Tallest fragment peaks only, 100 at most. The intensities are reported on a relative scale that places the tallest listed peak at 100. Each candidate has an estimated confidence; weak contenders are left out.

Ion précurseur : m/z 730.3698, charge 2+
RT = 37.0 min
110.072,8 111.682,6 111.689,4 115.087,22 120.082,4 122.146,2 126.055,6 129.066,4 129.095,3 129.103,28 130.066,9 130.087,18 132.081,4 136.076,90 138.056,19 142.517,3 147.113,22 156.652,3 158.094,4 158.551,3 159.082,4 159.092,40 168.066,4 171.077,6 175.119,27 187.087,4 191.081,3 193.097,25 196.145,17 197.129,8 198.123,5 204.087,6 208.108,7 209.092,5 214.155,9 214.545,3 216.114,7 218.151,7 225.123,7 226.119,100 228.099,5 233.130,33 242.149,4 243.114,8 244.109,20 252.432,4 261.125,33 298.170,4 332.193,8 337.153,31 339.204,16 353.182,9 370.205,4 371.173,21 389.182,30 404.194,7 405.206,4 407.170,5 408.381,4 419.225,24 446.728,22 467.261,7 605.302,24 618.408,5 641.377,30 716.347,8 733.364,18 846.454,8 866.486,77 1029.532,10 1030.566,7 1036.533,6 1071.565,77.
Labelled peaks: y1 147.113; y2 218.151; y3 332.193; y4 419.225; y5 605.302; y6 733.364; y7 846.454; y9 1071.565; b2 261.125; b3 389.182; y1-H2O 129.103; y1-NH3 130.087; y6-NH3 716.347; b2-H2O 243.114; b3-H2O 371.173; a2 233.130; internal PQ-CO 198.123; internal QI-CO 214.155; internal PQ 226.119; internal QI 242.149; internal PQI 339.204; internal QPQI 467.261; imm. Y 136.076; imm. W 159.092
Rank 1: YPQPQIQWSNAK
Posterior probability: 0.99
Modifications: none; Monoisotopic mass: 1458.7256 Da; Precursor error: -0.4 ppm; Bond coverage: 9 of 11; Source protein: Butyrophilin subfamily 3 member A2 (BTN3A2, P78410); Position in protein: 172-183; Neutral mass: 1458.725 Da; Residues whose order the peaks leave open: Y1-P2, P4-Q5

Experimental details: Biological source: Homo sapiens. Fragmentation = HCD.